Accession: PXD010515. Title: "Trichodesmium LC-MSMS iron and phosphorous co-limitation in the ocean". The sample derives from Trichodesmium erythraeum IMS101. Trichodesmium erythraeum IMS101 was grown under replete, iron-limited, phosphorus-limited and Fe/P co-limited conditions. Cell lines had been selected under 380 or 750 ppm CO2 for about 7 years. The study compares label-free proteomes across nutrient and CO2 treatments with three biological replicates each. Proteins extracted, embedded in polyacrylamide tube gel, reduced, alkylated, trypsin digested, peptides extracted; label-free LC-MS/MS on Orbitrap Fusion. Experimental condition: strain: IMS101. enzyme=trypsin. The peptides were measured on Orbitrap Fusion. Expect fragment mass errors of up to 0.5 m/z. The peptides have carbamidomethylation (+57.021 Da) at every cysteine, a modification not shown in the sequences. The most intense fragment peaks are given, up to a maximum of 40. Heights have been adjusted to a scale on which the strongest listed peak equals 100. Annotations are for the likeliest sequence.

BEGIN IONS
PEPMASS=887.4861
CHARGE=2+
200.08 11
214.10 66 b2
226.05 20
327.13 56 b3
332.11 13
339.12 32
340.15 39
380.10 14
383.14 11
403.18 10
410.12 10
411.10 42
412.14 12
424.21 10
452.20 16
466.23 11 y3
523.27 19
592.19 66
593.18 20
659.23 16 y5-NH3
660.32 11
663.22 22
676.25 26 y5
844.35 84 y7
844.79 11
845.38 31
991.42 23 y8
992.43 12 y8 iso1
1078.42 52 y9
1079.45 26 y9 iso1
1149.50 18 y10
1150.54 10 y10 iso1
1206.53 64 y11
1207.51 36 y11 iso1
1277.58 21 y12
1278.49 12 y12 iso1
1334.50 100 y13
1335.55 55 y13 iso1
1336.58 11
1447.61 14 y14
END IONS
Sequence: VNLIGAGASFPAPLYQR
Reliability: secure
Modifications: none | Chemical formula: C82H128N22O22 | Calculated mass: 1772.9574 Da | Mass error: +0.2 ppm | Intensity explained: 62% | Backbone bonds with an ion: 11 of 16 | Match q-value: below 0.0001 | Protein match: Phosphate-binding protein (Tery_3534, Q10YQ2) | Protein positions: 42-58 | Neutral mass: 1772.958 Da | Order not fixed by the main ion series: V1-N2, P11-A12, P13-L14, Y15-R17